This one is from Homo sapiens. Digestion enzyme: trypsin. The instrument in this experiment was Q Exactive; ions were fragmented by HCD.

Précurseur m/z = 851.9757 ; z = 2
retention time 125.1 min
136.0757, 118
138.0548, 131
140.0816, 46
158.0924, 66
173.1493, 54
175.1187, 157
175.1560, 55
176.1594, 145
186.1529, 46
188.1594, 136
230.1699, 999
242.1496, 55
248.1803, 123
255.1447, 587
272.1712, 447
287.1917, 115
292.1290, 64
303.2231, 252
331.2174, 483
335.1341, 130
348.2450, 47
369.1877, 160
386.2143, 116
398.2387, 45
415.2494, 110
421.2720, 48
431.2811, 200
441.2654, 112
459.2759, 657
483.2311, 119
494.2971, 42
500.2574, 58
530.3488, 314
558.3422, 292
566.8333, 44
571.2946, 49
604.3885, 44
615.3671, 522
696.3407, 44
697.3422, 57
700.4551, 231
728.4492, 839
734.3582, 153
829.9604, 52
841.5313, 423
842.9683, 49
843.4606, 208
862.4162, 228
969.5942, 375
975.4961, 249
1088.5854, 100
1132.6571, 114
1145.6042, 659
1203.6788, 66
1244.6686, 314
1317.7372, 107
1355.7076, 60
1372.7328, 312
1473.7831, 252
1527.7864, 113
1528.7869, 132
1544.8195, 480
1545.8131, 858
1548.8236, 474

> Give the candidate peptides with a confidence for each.
1. (tmt)-TQVGLIQYANNPR (99%)

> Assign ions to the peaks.
136.08 [immonium Y], 158.09 [y1-17], 175.12 [y1], 230.17 [cleaved tag], 242.15 [int(IQ)], 255.14 [y2-17], 272.17 [y2], 292.13 [int(QY)], 303.22 [a1], 331.22 [b1], 369.19 [y3-17], 386.21 [y3], 398.24 [int(QVGL)], 431.28 [a2], 441.27 [b2-18], 459.28 [b2], 483.23 [y4-17], 500.26 [y4], 530.35 [a3], 558.34 [b3], 571.29 [y5], 615.37 [b4], 700.46 [a5], 728.45 [b5], 734.36 [y6], 841.53 [b6], 842.97 [precursor-18(2+)], 843.46 [precursor-17(2+)], 862.42 [y7], 969.59 [b7], 975.50 [y8], 1088.59 [y9], 1132.66 [b8], 1145.60 [y10], 1244.67 [y11], 1317.74 [b10], 1355.71 [y12-17], 1372.73 [y12]

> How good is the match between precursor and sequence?
Using the theoretical m/z of 851.9755, one obtains an error of +0.2 ppm.

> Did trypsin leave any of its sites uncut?
Missed cleavages: none.

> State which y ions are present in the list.
y1, y2, y3, y4, y5, y6, y7, y8, y9, y10, y11 and y12.

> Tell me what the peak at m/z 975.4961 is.
Peak at m/z 975.4961, assigned y8: the last 8 residues (IQYANNPR), charge 1+.